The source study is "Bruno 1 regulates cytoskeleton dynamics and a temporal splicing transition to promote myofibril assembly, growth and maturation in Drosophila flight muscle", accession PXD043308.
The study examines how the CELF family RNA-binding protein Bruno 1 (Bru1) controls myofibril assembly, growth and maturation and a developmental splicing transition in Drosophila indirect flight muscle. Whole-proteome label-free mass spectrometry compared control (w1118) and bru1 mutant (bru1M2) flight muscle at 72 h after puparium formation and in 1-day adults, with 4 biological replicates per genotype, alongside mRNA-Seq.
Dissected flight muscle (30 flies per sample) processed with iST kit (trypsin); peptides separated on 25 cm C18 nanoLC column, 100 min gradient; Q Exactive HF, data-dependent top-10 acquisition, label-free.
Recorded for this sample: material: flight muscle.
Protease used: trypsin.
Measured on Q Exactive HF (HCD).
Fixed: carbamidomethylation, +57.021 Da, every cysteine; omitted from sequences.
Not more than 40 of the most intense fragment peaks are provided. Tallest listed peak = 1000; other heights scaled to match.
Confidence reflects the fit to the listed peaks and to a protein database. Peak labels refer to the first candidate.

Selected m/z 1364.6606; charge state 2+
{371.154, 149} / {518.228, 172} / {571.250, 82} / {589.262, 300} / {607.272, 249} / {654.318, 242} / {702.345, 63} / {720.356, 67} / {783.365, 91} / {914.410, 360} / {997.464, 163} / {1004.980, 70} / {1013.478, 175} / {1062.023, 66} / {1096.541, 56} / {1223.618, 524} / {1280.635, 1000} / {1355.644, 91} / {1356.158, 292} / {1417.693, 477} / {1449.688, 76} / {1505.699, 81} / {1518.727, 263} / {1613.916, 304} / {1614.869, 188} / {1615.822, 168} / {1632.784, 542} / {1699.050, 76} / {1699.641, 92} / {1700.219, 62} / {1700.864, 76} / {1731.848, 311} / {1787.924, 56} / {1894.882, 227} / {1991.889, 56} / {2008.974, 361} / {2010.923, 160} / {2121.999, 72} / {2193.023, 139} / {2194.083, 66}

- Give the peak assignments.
  371.154: b4-H2O, 518.228: b5-H2O, 589.262: b6-H2O, 607.272: b6, 654.318: y5, 702.345: b7-H2O, 720.356: b7, 783.365: y6, 914.410: y7, 997.464: b9, 1004.980: y17++, 1013.478: y8, 1096.541: b10, 1223.618: y10, 1280.635: y11, 1355.644: prec-H2O++, 1356.158: prec-NH3++, 1417.693: y12, 1505.699: b14, 1518.727: y13, 1632.784: y14, 1731.848: y15, 1894.882: y16, 2008.974: y17, 2121.999: y18

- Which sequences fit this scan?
  SATEFAINYVNTHGPLVMETNTYR [high, 99%]

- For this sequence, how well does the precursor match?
  The theoretical m/z is 1364.6554, which gives an error of +3.8 ppm.